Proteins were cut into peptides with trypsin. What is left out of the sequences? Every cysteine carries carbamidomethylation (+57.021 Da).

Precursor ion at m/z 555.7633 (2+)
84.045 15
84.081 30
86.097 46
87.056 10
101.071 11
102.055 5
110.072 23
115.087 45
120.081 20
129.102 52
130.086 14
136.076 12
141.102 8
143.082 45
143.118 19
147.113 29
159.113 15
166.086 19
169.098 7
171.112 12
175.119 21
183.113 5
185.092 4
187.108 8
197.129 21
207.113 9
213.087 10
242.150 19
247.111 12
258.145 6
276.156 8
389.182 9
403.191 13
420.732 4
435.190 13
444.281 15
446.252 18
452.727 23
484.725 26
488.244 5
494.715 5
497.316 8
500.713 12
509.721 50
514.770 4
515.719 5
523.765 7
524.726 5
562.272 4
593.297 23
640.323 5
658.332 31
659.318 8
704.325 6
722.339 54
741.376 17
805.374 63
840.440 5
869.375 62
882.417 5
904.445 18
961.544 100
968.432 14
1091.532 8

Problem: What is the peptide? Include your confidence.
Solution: AAVM(ox)EM(ox)GLEK
How sure: near certain, 99%

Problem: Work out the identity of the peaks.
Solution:
147.11,y1
276.16,y2
593.30,y5
722.34,y6
869.38,y7
435.19,y7²⁺
484.73,y8²⁺
143.08,b2
242.15,b3
389.18,b4
129.10,y1-H2O
130.09,y1-NH3
258.15,y2-H2O
704.33,y6-H2O
805.37,y7-CH4SO
403.19,y7-CH4SO²⁺
904.45,y8-CH4SO
452.73,y8-CH4SO²⁺
115.09,a2
523.77,precursor-CH4SO²⁺
84.05,Imm-E-H2O
84.08,Imm-K-NH3
86.10,Imm-L/I
102.06,Imm-E

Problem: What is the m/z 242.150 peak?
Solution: mz=242.150; ion=b3; description=the first 3 residues (AAV), charge 1+

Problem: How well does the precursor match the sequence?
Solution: Error in ppm: +2.1 (calculated m/z 555.7621).

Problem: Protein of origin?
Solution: Isoleucine--tRNA ligase, cytoplasmic (SMACR_07812, A0A8S8ZH26), residues 100 to 109.

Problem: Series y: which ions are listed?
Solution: y1, y2, y5, y6, y7 and y8.